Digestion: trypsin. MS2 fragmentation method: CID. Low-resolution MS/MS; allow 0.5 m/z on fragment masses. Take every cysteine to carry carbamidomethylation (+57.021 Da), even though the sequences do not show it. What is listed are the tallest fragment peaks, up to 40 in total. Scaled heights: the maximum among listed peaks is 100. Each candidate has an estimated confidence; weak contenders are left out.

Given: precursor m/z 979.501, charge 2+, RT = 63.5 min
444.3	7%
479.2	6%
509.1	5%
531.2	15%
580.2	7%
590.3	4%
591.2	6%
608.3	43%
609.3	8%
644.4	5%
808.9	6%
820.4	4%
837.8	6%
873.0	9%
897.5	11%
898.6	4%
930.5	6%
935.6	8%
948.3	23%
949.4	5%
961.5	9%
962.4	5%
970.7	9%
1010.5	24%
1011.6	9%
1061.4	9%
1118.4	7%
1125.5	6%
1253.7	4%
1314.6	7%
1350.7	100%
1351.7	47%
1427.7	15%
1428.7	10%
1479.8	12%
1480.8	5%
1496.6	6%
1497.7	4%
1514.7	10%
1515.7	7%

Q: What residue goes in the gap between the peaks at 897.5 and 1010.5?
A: The separation is 113.0, consistent with leucine or isoleucine (L/I) at residue mass 113.1.

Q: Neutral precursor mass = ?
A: 1956.987 Da [(m/z − 1.00728) × 2].

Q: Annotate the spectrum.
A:
mz,ion
444.3,y4
531.2,y5 +S
644.4,y6 +I
897.5,y9 +GPV
1010.5,y10 +L
1125.5,y11 +D
1253.7,y13 +GA
1350.7,y14 +P
1479.8,y15 +E
808.9,y16++ +H
873.0,y18++ +AG
479.2,b5
608.3,b6 +E
948.3,b10
1061.4,b11 +L
1118.4,b12 +G
1314.6,b14 +PV
1427.7,b15 +I
1514.7,b16 +S
590.3,b6-H2O
591.2,b6-NH3
1496.6,b16-H2O
580.2,a6
970.7,parent-H2O++
609.3,b6 13C
898.6,y9 13C
949.4,b10 13C
1011.6,y10 13C
1351.7,y14 13C
1428.7,b15 13C
1480.8,y15 13C
1515.7,b16 13C

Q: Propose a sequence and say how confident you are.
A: VNAGHEPGADLGPVISPEAK
Conf.: near certain